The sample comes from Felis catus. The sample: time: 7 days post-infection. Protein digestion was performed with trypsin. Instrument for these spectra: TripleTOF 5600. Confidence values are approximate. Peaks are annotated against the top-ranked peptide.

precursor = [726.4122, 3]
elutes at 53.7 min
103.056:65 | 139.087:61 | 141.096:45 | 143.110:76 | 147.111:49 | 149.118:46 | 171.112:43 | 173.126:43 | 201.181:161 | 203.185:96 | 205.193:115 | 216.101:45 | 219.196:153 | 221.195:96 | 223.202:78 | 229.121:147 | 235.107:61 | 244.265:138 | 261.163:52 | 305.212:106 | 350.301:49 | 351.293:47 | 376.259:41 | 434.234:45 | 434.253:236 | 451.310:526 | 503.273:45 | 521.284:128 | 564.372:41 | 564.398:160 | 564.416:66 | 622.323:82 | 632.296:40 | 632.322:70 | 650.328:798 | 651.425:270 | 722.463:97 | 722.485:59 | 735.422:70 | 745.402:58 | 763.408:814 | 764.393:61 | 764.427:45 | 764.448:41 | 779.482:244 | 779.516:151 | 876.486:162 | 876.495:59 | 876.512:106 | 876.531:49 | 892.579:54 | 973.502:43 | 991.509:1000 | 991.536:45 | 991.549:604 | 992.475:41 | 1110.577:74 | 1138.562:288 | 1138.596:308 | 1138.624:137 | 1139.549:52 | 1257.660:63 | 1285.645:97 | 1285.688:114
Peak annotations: 451.310 = y1, 564.398 = y2, 651.425 = y3, 722.463 = y4, 779.482 = y5, 892.579 = y6, 764.448 = y11^2, 434.253 = b1, 521.284 = b2, 650.328 = b3, 763.408 = b4, 876.495 = b5, 991.536 = b6, 1138.596 = b7, 1285.645 = b8, 503.273 = b2-18, 632.322 = b3-18, 745.402 = b4-18, 973.502 = b6-18, 622.323 = a3, 1257.660 = a8, 171.112 = int(LG), 305.212 = tag ion
ID: (itraq8)-ESEIIDFFLGASLK(itraq8) (0.99)
Elemental formula: C87[13C]14H161N21[15N]2O29
Error: -4.3 ppm
Bond coverage: 13 of 13
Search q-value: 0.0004
Protein match: Small ribosomal subunit protein uS5 (RPS2, A0ABI7WAC1)
Protein positions: 106-119
Species: Felis catus
Order taken from the database: none